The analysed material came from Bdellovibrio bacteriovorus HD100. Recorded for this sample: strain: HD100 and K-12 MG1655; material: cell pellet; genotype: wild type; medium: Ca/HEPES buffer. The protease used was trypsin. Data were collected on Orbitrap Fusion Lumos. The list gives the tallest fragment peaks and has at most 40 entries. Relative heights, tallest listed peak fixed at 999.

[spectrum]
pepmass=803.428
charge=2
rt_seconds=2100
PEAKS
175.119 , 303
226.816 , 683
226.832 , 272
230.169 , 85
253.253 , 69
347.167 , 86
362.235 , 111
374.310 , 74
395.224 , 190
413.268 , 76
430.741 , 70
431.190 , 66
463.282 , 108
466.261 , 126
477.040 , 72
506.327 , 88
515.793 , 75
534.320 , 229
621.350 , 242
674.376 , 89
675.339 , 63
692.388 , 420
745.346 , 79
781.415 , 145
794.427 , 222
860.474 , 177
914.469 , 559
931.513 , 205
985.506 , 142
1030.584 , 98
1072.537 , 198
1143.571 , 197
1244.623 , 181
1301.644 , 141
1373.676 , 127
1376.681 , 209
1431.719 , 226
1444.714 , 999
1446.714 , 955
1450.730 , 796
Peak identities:
175.119,y1+
347.167,y3+
362.235,b1+
431.190,y4-NH3+
463.282,b2+
506.327,a3+
534.320,b3+
621.350,b4+
674.376,b5-H2O+
675.339,y6+
692.388,b5+
794.427,parent-H2O++
860.474,b7+
914.469,y9+
931.513,b8+
985.506,y10+
1030.584,b9+
1072.537,y11+
1143.571,y12+
1244.623,y13+
1431.719,b13+
Best match: (+304.21)-GTASAPAAVQTGDR (prob. 99%)
Mods: a TMTpro tag on the N-terminus
Elemental formula: C60[13C]7H113N19[15N]2O24
Share of listed intensity explained: 43%
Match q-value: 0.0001
Protein: Cell wall surface anchor family protein (Bd2439, Q6MKF5)
Protein positions: 874-887
Protein's organism: Bdellovibrio bacteriovorus
Neutral mass: 1604.841 Da
Residues whose order the peaks leave open: P6-A7, Q10-T11, G12-D13